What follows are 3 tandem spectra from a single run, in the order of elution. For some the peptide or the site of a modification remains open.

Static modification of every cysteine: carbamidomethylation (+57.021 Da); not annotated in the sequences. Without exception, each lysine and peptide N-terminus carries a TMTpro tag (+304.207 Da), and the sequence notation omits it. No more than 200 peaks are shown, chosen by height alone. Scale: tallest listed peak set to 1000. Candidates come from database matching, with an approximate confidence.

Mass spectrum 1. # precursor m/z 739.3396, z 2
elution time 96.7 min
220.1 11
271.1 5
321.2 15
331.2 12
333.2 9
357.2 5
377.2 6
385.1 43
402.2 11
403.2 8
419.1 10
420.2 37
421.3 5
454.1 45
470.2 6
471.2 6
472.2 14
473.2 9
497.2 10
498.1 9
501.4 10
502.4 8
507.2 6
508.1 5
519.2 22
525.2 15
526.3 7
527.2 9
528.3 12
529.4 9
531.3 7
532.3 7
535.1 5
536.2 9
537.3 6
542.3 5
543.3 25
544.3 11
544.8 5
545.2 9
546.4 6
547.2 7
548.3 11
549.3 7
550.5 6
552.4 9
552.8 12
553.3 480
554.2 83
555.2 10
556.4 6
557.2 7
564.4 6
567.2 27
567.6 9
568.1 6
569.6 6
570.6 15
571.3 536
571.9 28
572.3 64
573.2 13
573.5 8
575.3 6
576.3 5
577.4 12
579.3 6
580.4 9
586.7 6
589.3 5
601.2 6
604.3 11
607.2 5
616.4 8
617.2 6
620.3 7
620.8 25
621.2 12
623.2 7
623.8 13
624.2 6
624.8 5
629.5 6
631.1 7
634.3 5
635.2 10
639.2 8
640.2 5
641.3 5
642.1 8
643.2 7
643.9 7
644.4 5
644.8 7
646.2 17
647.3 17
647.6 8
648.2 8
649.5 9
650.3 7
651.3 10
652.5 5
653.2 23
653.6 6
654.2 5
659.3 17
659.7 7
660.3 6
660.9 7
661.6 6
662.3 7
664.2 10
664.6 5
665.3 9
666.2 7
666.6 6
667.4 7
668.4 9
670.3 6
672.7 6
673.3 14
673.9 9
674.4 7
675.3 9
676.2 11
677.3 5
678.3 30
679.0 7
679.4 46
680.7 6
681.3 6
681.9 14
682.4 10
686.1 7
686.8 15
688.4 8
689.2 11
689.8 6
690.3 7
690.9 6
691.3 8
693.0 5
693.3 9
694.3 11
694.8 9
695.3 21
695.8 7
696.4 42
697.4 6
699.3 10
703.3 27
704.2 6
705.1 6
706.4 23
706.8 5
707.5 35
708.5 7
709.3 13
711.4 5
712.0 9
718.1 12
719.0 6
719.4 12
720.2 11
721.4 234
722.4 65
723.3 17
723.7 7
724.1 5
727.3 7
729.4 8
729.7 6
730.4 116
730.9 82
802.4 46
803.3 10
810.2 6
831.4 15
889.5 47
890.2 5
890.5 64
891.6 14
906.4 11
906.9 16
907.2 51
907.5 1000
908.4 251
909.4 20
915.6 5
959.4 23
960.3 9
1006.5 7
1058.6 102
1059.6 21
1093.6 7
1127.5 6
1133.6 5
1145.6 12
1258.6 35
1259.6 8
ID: unassigned
Precursor neutral mass: 1476.665 Da

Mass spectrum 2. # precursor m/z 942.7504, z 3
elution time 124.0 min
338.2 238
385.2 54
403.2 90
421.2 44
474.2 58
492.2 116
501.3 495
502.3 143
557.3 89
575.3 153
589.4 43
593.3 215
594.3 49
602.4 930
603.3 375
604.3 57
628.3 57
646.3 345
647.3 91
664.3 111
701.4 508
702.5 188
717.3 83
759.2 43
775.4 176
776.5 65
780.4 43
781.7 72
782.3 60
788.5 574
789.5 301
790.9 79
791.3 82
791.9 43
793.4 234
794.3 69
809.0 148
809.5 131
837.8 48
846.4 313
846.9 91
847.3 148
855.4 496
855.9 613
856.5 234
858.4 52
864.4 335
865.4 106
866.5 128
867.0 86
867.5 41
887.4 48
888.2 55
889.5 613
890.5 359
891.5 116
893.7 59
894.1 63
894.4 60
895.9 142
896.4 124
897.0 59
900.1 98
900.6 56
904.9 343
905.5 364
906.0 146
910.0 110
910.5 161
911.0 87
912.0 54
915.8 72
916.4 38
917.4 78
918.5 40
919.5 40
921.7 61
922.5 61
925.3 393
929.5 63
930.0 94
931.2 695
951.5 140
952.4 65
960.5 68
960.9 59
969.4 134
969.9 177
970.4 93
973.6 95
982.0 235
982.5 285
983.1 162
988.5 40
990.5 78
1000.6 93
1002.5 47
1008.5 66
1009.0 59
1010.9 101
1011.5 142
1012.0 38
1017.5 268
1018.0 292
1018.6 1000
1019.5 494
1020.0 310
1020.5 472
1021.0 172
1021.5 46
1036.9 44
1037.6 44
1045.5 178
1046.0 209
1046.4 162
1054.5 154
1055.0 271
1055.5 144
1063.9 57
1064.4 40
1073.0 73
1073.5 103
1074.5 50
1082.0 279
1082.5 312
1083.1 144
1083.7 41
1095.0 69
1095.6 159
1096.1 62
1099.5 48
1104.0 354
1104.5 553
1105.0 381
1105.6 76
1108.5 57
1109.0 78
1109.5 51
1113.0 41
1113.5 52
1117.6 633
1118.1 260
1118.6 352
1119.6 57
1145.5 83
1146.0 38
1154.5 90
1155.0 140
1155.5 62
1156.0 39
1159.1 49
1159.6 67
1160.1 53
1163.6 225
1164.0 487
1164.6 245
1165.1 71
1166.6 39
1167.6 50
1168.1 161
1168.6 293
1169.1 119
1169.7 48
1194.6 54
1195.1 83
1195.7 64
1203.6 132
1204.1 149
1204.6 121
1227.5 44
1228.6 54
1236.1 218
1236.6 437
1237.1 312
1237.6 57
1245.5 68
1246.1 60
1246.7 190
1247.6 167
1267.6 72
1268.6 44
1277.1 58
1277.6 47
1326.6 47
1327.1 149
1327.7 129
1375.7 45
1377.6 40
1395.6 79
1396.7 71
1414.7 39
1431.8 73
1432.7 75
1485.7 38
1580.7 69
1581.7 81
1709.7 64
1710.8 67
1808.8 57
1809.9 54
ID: not identified
Precursor neutral mass: 2825.229 Da

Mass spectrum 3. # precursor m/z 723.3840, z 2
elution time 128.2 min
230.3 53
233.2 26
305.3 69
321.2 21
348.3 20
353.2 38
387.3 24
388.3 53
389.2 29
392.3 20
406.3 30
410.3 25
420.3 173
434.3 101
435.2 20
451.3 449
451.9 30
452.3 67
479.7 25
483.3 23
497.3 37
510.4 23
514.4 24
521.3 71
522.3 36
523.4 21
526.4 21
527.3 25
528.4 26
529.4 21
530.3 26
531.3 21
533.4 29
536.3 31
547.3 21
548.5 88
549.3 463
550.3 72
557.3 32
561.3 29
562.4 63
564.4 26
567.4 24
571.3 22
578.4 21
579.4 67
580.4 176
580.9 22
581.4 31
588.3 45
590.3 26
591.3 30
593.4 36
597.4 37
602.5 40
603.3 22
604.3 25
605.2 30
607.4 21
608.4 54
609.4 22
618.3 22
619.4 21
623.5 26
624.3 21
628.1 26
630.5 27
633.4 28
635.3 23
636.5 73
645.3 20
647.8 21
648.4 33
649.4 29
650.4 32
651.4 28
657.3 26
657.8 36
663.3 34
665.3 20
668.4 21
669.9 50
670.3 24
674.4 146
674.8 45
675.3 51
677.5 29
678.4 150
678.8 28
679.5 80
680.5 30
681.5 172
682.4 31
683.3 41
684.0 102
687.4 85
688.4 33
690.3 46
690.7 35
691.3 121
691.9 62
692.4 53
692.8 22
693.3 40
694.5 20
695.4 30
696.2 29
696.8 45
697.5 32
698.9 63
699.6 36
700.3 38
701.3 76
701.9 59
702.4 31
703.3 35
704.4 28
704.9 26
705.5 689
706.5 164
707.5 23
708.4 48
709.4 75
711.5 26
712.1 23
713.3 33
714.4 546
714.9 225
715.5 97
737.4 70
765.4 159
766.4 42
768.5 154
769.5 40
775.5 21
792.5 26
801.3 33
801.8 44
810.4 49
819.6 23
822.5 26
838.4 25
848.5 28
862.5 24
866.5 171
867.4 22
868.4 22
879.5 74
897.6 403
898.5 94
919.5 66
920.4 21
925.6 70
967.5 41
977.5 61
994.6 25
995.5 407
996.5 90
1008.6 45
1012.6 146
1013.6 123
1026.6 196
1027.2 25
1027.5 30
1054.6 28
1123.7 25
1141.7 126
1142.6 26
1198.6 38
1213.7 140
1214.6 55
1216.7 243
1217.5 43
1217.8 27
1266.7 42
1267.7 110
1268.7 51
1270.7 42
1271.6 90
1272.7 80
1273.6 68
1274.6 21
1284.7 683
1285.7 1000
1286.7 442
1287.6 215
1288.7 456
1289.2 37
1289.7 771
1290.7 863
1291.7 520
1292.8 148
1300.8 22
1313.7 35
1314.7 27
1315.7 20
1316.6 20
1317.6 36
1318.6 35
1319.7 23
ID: DESETEK (0.55) or EDESTEK (0.25)
Precursor neutral mass: 1444.753 Da
Fragment assignments (top candidate):
* 392.3 = a(1)
* 420.3 = b(1)
* 434.3 = y(1)-17
* 435.2 = y(1)-17 isotope
* 451.3 = y(1)
* 521.3 = a(2)
* 549.3 = b(2)
* 550.3 = b(2) isotope
* 580.4 = y(2)
* 608.4 = a(3)
* 618.3 = b(3)-18
* 681.5 = y(3)
* 682.4 = y(3) isotope
* 714.4 = parent-18(2+)
* 765.4 = b(4)
* 766.4 = b(4) isotope
* 792.5 = y(4)-18
* 848.5 = b(5)-18
* 866.5 = b(5)
* 867.4 = b(5) isotope
* 879.5 = y(5)-18
* 897.6 = y(5)
* 898.5 = y(5) isotope
* 977.5 = b(6)-18
* 995.5 = b(6)
* 996.5 = b(6) isotope
* 1008.6 = y(6)-18
* 1026.6 = y(6)

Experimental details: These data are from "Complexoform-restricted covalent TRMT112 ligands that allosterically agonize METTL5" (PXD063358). Sample source (organism): Homo sapiens. Chemical proteomic (activity-based protein profiling) study of bicyclopyrrolidine acrylamide stereoprobes to find proteins they engage stereoselectively in human cancer cells, leading to a TRMT112 ligand that acts only in the METTL5 complex. These runs are fractions of one TMT multiplex from protein-directed ABPP in Ramos cells pretreated with non-alkyne competitors or DMSO and then with stereomatched alkyne probes. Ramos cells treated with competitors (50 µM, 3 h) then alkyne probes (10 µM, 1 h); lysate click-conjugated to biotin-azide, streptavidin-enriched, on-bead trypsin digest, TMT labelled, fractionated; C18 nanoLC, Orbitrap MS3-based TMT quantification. Conditions of this sample: strain: Ramos; material: cells; extract: streptavidin enrichment of probe-labelled proteins (protein-directed ABPP); method: TMT multiplex, MS3, Orbitrap; multiplexed conditions: DMSO or competitors FWG-1A, FWG-1B, FWG-2A, FWG-2B (50 µM, 3 h) followed by alkyne probes FWG-3A, FWG-3B, FWG-4A, FWG-4B (10 µM, 1 h); fraction: 02. The protease here was trypsin. Peptide fragmentation: CID. Fragment masses are of low resolution, good to about 0.5 m/z.